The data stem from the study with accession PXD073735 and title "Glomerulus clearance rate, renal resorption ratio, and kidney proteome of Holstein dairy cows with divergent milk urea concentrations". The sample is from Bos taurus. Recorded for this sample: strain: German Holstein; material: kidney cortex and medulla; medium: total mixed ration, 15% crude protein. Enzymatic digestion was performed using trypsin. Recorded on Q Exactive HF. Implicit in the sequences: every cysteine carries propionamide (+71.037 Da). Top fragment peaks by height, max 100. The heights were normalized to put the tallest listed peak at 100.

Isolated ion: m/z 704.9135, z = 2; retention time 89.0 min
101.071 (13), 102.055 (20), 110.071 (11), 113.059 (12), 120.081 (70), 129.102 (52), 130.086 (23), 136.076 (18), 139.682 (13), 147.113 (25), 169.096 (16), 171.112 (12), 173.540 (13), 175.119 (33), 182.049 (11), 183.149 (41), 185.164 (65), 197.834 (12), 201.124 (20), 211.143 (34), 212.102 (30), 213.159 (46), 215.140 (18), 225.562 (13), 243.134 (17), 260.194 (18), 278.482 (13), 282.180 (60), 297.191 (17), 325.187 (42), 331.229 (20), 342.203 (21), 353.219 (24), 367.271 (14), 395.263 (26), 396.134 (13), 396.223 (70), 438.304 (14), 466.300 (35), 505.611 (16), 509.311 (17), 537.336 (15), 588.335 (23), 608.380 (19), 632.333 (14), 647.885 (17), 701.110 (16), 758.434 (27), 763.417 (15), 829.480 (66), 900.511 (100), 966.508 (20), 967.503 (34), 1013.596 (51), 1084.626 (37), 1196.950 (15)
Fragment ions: 147.113 = y1, 260.194 = y2, 331.229 = y3, 588.335 = y5, 758.434 = y7, 829.480 = y8, 900.511 = y9, 1013.596 = y10, 1084.626 = y11, 647.885 = y13++, 212.102 = b2, 325.187 = b3, 396.223 = b4, 509.311 = b5, 129.102 = y1-H2O, 130.086 = y1-NH3, 297.191 = a3, 282.180 = internal PLA, 395.263 = internal PLAI, 466.300 = internal PLAIA, 537.336 = internal PLAIAA, 101.071 = Q immonium, 102.055 = E immonium
Leading candidate: (carb)-APLAIAAAVEQALK
Confidence: 90%
Lower-ranked matches: none
Modifications: carbamylation on the N-terminus
Molecular formula: C63H109N17O19
Explained intensity: 53%
Bond coverage: 11 of 13
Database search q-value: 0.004
Stretches of unproven order: A8-V9, E10-Q11